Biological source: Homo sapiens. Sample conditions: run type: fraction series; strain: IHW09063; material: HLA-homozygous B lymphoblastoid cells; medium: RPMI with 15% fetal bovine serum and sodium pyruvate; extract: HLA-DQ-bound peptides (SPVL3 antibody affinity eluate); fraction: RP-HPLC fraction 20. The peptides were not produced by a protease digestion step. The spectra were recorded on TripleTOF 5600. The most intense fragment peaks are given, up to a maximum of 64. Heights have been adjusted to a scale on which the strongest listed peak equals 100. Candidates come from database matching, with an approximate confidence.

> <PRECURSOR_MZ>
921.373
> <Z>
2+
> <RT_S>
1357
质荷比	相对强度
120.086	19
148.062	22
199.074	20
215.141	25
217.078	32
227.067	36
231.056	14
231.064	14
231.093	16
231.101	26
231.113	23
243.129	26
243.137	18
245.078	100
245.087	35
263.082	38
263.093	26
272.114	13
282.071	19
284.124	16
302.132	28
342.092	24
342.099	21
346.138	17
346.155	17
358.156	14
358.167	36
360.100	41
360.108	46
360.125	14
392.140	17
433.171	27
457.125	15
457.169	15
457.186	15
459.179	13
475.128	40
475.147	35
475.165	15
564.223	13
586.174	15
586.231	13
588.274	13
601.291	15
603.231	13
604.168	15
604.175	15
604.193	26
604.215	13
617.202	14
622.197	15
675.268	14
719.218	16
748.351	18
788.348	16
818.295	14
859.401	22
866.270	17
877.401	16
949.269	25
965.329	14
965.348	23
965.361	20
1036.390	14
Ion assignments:
m/z 148.062: y1 +E
m/z 263.082: y2 +D
m/z 392.140: y3 +E
m/z 622.197: y5 +DD
m/z 866.270: y7 +DE
m/z 965.329: y8 +V
m/z 1036.390: y9 +A
m/z 243.137: b2 +LE
m/z 358.156: b3 +D
m/z 877.401: b8
m/z 245.078: y2-H2O
m/z 604.175: y5-H2O
m/z 588.274: b5-H2O
m/z 788.348: b7-H2O
m/z 859.401: b8-H2O
m/z 215.141: a2
m/z 342.099: internal DED-H2O
m/z 360.108: internal DED
m/z 459.179: internal VDED
First choice: LEDFTEAAVDEDDEDE [0.99]
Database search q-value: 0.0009
Protein: Amyloid beta precursor like protein 2 (APLP2, Q06481)
Measured neutral mass: 1840.731 Da
Residues whose order the peaks leave open: L1-E2, F4-A7, D10-E11